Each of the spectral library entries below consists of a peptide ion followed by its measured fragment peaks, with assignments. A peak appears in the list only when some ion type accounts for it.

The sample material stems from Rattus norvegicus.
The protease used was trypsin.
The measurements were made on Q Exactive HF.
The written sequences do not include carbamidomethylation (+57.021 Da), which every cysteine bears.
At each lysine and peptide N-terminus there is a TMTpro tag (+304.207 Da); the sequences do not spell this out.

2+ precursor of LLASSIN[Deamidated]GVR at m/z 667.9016
158.0924: 4 y1-NH3+, 175.1190: 18 y1+, 305.2145: 11 cleaved tag
314.1826: 2 y3-NH3+, 331.2089: 71 y3+, 390.3039: 6 a1+
428.2255: 3 y4-H2O+, 429.2091: 6 y4-NH3+, 446.2359: 24 y4+
531.3828: 9 b2+, 602.4198: 7 b3+, 658.8973: 2 prec-H2O++
661.4581: 2 a4+, 689.4523: 5 b4+, 733.3793: 3 y7+
748.4868: 3 a5+, 758.4747: 7 b5-H2O+, 776.4839: 8 b5+
804.4214: 7 y8+, 871.5584: 3 b6-H2O+, 889.5679: 3 b6+
917.5051: 11 y9+, 1004.5961: 14 b7+, 1061.6204: 3 b8+
1334.7968: 100 prec+
How sure: 0.99

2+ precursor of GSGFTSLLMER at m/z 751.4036
120.0807: 4 Imm-F, 158.0923: 2 y1-NH3+, 175.1189: 19 y1+
287.1342: 2 y2-NH3+, 305.2146: 6 cleaved tag, 362.2360: 3 b1+
418.1754: 3 y3-NH3+, 435.2020: 2 y3+, 506.2892: 2 b3+
548.2861: 2 y4+, 653.3564: 3 b4+, 661.3710: 2 y5+
736.3959: 2 b5-H2O+, 748.4032: 2 y6+, 754.4065: 3 b5+
823.4271: 10 b6-H2O+, 841.4373: 10 b6+, 849.4507: 2 y7+
926.5266: 2 a7+, 936.5109: 2 b7-H2O+, 954.5223: 10 b7+
996.5191: 2 y8+, 1053.5400: 4 y9+, 1067.6067: 6 b8+
1140.5699: 4 y10+, 1198.6556: 2 b9+, 1501.8016: 100 prec+
How sure: 0.99

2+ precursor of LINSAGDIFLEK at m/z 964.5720
120.0808: 19 Imm-F, 305.2147: 41 cleaved tag, 390.3039: 30 a1+
418.2989: 100 b1+, 451.3203: 93 y1+, 531.3829: 65 b2+
580.3632: 52 y2+, 645.4263: 42 b3+, 693.4474: 52 y3+
732.4585: 32 b4+, 803.4957: 32 b5+, 840.5153: 67 y4+
860.5182: 14 b6+, 953.6000: 26 y5+, 975.5437: 51 b7+
976.5471: 58 b7+ isotope, 1068.6307: 14 y6+, 1088.6293: 58 b8+
1125.6504: 46 y7+, 1196.6866: 27 y8+, 1235.6978: 52 b9+
1283.7197: 33 y9+, 1348.7821: 34 b10+, 1477.8250: 43 b11+
How sure: 0.99